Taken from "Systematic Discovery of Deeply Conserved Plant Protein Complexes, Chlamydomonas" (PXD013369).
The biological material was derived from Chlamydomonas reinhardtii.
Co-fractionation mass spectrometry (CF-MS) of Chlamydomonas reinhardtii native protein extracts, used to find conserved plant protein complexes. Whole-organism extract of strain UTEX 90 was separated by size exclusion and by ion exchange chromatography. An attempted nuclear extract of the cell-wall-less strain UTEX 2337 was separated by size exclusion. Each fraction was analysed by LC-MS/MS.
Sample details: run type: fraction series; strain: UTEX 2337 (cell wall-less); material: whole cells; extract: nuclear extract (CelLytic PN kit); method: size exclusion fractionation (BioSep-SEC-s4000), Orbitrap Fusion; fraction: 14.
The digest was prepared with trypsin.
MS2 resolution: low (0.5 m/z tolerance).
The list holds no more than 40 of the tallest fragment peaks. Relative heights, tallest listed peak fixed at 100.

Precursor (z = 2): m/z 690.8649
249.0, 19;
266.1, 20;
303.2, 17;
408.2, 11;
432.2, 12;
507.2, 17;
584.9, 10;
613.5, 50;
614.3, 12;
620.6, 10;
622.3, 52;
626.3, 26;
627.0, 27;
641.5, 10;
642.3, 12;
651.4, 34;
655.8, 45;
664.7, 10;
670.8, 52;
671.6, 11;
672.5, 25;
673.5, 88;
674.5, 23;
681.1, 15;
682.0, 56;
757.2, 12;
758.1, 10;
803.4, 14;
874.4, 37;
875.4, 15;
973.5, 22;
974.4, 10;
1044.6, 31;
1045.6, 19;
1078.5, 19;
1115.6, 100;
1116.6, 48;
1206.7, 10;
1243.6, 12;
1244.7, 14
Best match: HQAAVAELEEKR (0.99)
PTMs: none
Bond coverage: 9 of 11
Protein: 60S ribosomal protein L13a (CHLRE_12g532550v5, A0A2K3D4X3)
Protein's organism: Chlamydomonas reinhardtii
Residues whose order the peaks leave open: E7-E9
Matched peaks: 249.0 b2-NH3, 266.1 b2, 303.2 y2, 408.2 b4, 432.2 y3, 507.2 b5, 622.3 y11 2+, 682.0 prec-H2O 2+, 803.4 y6, 874.4 y7, 875.4 y7 M+1, 973.5 y8, 974.4 y8 M+1, 1044.6 y9, 1045.6 y9 M+1, 1078.5 b10, 1115.6 y10, 1116.6 y10 M+1, 1206.7 b11, 1243.6 y11